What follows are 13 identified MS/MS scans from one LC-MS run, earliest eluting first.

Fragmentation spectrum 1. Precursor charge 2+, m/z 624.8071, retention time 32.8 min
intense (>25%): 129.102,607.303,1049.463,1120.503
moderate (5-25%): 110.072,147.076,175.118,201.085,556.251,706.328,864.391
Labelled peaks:
y1 +R: 175.118
y7: 706.328
y9 +SA: 864.391
y12 +GGA: 1049.463
y13 +A: 1120.503
Call: KAGGASAGGWGSSR 90%
Mods: none
Error: -0.8 ppm
Bonds covered: 5 of 13
Protein's organism: Saccharomyces cerevisiae

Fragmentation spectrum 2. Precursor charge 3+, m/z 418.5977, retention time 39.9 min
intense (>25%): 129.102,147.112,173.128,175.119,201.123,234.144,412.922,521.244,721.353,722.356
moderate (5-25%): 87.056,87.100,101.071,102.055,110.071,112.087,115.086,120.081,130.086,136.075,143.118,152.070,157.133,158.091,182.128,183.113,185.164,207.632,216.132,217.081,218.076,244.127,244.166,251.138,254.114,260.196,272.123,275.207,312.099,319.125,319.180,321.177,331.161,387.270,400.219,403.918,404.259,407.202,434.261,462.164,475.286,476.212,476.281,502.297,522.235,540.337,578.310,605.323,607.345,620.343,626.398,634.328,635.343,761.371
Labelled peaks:
y1 +R: 175.119
y3 +VL: 387.270
y4 +D: 502.297
b3++ +TRR: 207.632
b7++: 434.261
b9++ +VL: 540.337
y1-NH3: 158.091
b8-NH3++: 475.286
p-NH3+++: 412.922
imm. R-NH3: 112.087
Call: TRRPLKDVLR 90%
Mods: none
Error: -1.2 ppm
Bonds covered: 4 of 9
Protein's organism: Saccharomyces cerevisiae

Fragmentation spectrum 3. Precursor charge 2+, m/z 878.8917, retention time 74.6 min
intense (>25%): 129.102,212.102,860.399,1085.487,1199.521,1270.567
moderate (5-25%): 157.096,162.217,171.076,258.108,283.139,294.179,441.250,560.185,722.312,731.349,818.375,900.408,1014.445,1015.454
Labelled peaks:
y2 +FK: 294.179
y3 +F: 441.250
y7: 900.408
y8 +N: 1014.445
y9 +A: 1085.487
y10 +N: 1199.521
y11 +A: 1270.567
y1-H2O: 129.102
b2-H2O: 171.076
b3-H2O: 258.108
int. PN: 212.102
int. PNA: 283.139
y8 M+1: 1015.454
Call: STSPNANANDNTEFFK 90%
Mods: none
Error: -0.7 ppm
Bonds covered: 7 of 15
Protein's organism: Saccharomyces cerevisiae

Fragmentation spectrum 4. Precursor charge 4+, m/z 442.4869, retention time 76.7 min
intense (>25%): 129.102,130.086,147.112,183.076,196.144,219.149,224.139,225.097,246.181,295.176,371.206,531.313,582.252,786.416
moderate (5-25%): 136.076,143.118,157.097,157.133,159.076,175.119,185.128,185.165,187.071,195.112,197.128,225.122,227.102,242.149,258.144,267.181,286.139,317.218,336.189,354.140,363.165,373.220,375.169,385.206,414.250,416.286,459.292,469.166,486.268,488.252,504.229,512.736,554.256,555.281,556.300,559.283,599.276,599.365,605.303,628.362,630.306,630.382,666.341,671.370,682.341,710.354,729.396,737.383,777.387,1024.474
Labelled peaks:
y1 +K: 147.112
y2 +V: 246.181
y4 +GI: 416.286
y5 +D: 531.313
y6 +V: 630.382
b2 +SH: 225.097
b3 +E: 354.140
b4 +D: 469.166
b5 +L: 582.252
b9: 1024.474
b9++: 512.736
y1-H2O: 129.102
y1-NH3: 130.086
b9-NH3++: 504.229
a5: 554.256
int. DGI: 286.139
int. IVDG: 385.206
Call: SHEDLKQGEIVDGIVK 99%
Mods: none
Error: -1.4 ppm
Bonds covered: 10 of 15
Protein's organism: Saccharomyces cerevisiae

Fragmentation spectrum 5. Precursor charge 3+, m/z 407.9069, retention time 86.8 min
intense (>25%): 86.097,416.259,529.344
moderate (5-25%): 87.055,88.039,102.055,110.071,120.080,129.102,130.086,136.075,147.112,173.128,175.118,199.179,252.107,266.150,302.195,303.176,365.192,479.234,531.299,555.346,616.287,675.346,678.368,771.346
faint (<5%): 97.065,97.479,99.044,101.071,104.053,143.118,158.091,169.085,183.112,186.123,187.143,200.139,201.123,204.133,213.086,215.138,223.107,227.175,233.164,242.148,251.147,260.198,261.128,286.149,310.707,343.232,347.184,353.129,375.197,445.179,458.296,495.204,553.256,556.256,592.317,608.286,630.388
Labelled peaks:
y1 +R: 175.118
y2 +Q: 303.176
y3 +L: 416.259
y4 +L: 529.344
y5 +T: 630.388
b3 +NLH: 365.192
b4 +N: 479.234
b5 +L: 592.317
b6++ +T: 347.184
y1-NH3: 158.091
y2-NH3: 286.149
a1: 87.055
a2: 200.139
int. LT-CO: 187.143
int. LL-CO: 199.179
int. LT: 215.138
int. LL: 227.175
int. LQ: 242.148
int. LH: 251.147
int. HN: 252.107
imm. L/I: 86.097
imm. Q: 101.071
imm. H: 110.071
Call: NLHNLTLLQR 99%
Mods: none
Error: -0.1 ppm
Bonds covered: 7 of 9
Protein's organism: Saccharomyces cerevisiae
Further peaks fit a co-eluting peptide: IPDKYLAAC[Methylthio]GK (3+, m/z 408.87): y1 147.112, y2 204.133, y3 353.129, y5 495.204, y6 608.286, y7 771.346

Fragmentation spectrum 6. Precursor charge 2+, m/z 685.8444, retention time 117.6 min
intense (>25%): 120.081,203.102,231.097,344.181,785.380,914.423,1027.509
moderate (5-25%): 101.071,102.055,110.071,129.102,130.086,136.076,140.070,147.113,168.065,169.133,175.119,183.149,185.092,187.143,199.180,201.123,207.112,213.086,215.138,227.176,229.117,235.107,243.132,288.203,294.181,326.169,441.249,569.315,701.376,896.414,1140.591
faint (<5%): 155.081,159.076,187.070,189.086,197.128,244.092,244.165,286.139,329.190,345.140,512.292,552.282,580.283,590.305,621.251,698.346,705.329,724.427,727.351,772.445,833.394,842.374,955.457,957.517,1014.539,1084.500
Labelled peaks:
y1 +K: 147.113
y2 +F: 294.181
y3 +F: 441.249
y5 +EQ: 698.346
y6 +S: 785.380
y7 +E: 914.423
y8 +I: 1027.509
y9 +L: 1140.591
b2 +TE: 231.097
b3 +L: 344.181
y1-H2O: 129.102
y1-NH3: 130.086
y4-NH3: 552.282
y7-H2O: 896.414
b2-H2O: 213.086
b3-H2O: 326.169
a2: 203.102
int. LI-CO: 199.180
int. EL-CO: 215.138
int. LI: 227.176
int. EL: 243.132
int. SEQ: 345.140
imm. Q: 101.071
imm. E: 102.055
imm. F: 120.081
Call: TELIESEQFFK 99%
Mods: none
Error: -1.7 ppm
Bonds covered: 8 of 10
Protein's organism: Saccharomyces cerevisiae

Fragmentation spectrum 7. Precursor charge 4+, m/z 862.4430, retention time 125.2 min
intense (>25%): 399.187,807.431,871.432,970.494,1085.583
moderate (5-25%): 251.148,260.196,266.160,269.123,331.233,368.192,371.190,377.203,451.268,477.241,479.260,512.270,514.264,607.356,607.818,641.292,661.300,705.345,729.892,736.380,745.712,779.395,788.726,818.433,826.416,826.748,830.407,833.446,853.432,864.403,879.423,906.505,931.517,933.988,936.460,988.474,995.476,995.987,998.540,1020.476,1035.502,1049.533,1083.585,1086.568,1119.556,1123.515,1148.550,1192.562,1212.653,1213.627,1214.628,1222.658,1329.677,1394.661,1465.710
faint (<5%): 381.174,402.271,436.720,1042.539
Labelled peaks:
y3 +TEK: 377.203
y4 +H: 514.264
y5 +M[Oxidation]: 661.300
y7 +PI: 871.432
y8 +V: 970.494
y9 +I: 1083.585
y16++: 995.476
b4: 479.260
b5 +K: 607.356
b7 +PE: 833.446
b11: 1329.677
b17++: 1049.533
b18+++ +H: 745.712
b19+++ +E: 788.726
b20+++ +I: 826.416
y7-CH4SO: 807.431
y7-H2O: 853.432
y8-CH4SO: 906.505
y8-NH3++: 477.241
a4: 451.268
int. PEWID: 641.292
Call: DLLHKPEYYGIKPEWIDHEIVPIM[Oxidation]HTEK 90%
Mods: oxidation on M24
Error: +1.4 ppm
Bonds covered: 13 of 27
Protein's organism: Saccharomyces cerevisiae

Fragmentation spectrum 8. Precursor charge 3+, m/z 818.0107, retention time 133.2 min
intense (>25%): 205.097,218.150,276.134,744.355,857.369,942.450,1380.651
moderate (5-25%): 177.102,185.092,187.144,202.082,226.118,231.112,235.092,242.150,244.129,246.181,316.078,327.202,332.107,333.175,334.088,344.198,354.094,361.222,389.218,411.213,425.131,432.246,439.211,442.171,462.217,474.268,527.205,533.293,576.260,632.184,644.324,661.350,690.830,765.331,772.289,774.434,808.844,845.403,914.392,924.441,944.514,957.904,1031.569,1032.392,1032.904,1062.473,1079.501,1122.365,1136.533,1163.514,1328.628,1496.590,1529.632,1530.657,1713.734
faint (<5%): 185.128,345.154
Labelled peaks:
y2 +AK: 218.150
y3 +D: 333.175
y4 +E: 462.217
y5 +N: 576.260
y7 +PA: 744.355
y8 +T: 845.403
y9 +P: 942.450
y10 +H: 1079.501
y11 +G: 1136.533
y13 +PF: 1380.651
y13++: 690.830
y14++ +C[Methylthio]: 765.331
y15++ +S: 808.844
y16 +P: 1713.734
y16++: 857.369
y17++ +N: 914.392
y18++ +S: 957.904
b2 +FG: 205.097
b3 +A: 276.134
b4 +L: 389.218
y9-H2O: 924.441
y10-NH3: 1062.473
a2: 177.102
a4: 361.222
int. PS: 185.092
int. AL: 185.128
int. SN: 202.082
int. GAL: 242.150
int. PSC[Methylthio]-H2O: 316.078
int. PSC[Methylthio]: 334.088
int. PFGH: 439.211
int. PANED: 527.205
Call: FGALC[Methylthio]SNPSC[Methylthio]PFGHPTPANEDAK 99%
Mods: methylthio (MMTS) blocking on C5 and methylthio (MMTS) blocking on C10
Error: -0.5 ppm
Bonds covered: 18 of 22
Protein's organism: Saccharomyces cerevisiae

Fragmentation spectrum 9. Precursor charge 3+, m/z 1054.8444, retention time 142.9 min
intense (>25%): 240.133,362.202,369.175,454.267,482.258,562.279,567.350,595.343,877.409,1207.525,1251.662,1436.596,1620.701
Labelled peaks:
y3 +SQK: 362.202
y5 +AE: 562.279
y7 +EW: 877.409
y10 +NSE: 1207.525
y12 +ND: 1436.596
y14 +AI: 1620.701
b2 +[Gln->pyro-Glu]-QK: 240.133
b3 +E: 369.175
b4 +L: 482.258
b5 +I: 595.343
b11: 1251.662
a4: 454.267
a5: 567.350
Call: [Gln->pyro-Glu]-QKELINSLNLDKYAINDNSEEWAESQK 90%
Mods: cyclisation to pyroglutamate on the N-terminus
Error: -1.2 ppm
Bonds covered: 11 of 26
Protein's organism: Saccharomyces cerevisiae

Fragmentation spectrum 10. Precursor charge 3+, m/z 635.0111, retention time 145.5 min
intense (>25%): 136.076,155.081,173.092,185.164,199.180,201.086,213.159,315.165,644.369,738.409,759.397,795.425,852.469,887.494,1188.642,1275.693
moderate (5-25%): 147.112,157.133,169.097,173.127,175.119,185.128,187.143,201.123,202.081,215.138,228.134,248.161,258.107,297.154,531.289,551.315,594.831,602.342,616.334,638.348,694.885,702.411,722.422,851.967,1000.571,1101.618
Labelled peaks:
y1 +R: 175.119
y4 +ENI: 531.289
y5 +L: 644.369
y6 +D: 759.397
y7 +K: 887.494
y8 +I: 1000.571
y9 +T: 1101.618
y9++: 551.315
y10 +S: 1188.642
y10++: 594.831
y11 +S: 1275.693
y11++: 638.348
y12++ +L: 694.885
y13++ +S: 738.409
y14++ +N: 795.425
y15++ +I: 851.967
b2 +AE: 201.086
a2: 173.092
int. SL-CO: 173.127
int. TI-CO: 187.143
int. SL: 201.123
int. NS: 202.081
int. TI: 215.138
int. IN: 228.134
int. INS-H2O: 297.154
int. INS: 315.165
y15++ M+1: 852.469
Call: AEINSLSSTIKDLENIR 99%
Mods: none
Error: +3.0 ppm
Bonds covered: 13 of 16
Protein's organism: Saccharomyces cerevisiae

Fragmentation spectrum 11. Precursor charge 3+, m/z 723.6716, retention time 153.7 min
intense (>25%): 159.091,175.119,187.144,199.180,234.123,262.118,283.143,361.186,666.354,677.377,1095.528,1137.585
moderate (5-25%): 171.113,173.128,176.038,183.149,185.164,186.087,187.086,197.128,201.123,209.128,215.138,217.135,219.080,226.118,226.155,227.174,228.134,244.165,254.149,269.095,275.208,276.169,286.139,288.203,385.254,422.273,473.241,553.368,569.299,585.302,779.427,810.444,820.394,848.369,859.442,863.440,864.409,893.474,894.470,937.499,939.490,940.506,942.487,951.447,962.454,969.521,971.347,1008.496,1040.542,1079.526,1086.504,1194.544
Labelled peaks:
y1 +R: 175.119
y2 +L: 288.203
y5 +NQF: 677.377
y6 +W: 863.440
y8 +DT: 1079.526
y9 +D: 1194.544
y13++: 848.369
b2 +NF: 262.118
b3 +V: 361.186
a2: 234.123
imm. W: 159.091
Call: NFVLPQEM[Oxidation]DDTWNQFLR 99%
Mods: oxidation on M8
Error: -3.1 ppm
Bonds covered: 9 of 16
Protein's organism: Saccharomyces cerevisiae

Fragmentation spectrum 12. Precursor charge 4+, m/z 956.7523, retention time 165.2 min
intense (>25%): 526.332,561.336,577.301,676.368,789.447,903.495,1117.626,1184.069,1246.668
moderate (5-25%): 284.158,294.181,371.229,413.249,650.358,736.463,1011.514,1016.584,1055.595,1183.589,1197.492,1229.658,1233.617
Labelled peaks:
y5: 577.301
y6 +V: 676.368
y7 +L: 789.447
y8 +N: 903.495
y9 +L: 1016.584
y10 +T: 1117.626
y11 +E: 1246.668
b4: 413.249
b5 +L: 526.332
b7 +PL: 736.463
b22++: 1183.589
Call: KQGVLPLTFANESDYDKISSGDVLETLNLVDMIAK 90%
Mods: none
Error: +5.2 ppm
Bonds covered: 11 of 34
Protein's organism: Saccharomyces cerevisiae

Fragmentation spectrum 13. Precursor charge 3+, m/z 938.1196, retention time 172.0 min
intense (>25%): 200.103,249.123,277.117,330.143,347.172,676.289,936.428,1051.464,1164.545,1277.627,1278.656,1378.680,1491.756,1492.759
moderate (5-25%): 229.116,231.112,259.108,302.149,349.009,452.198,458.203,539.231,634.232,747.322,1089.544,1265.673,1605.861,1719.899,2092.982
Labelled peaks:
y4: 452.198
y5 +S: 539.231
y6 +H: 676.289
y8 +FL: 936.428
y9 +D: 1051.464
y10 +L: 1164.545
y11 +L: 1277.627
y12 +T: 1378.680
y13 +L: 1491.756
y15 +DI: 1719.899
b2 +EF: 277.117
b2-H2O: 259.108
b3-H2O: 330.143
b4-H2O: 458.203
a2: 249.123
int. AQ: 200.103
int. DI: 229.116
int. FAQ: 347.172
y13 M+1: 1492.759
Call: EFAQVDTGSSADILTLLDFLHSC[Methylthio]GVK 90%
Mods: methylthio (MMTS) blocking on C23
Error: -3.2 ppm
Bonds covered: 11 of 25
Protein's organism: Saccharomyces cerevisiae

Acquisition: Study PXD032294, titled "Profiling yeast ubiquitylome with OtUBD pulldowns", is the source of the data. Origin (species): Saccharomyces cerevisiae. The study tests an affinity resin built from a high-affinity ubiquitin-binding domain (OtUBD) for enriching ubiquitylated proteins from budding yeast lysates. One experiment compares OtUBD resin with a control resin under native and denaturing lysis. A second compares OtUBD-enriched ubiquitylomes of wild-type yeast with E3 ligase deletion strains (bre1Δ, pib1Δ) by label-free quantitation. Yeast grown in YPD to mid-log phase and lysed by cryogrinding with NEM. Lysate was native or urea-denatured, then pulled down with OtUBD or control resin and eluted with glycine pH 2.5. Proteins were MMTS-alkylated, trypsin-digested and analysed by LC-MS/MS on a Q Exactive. Conditions of this sample: material: whole cell lysate, affinity pulldown eluate; medium: YPD; time: mid-exponential phase. The enzyme used for digestion was trypsin. Acquired on Q Exactive.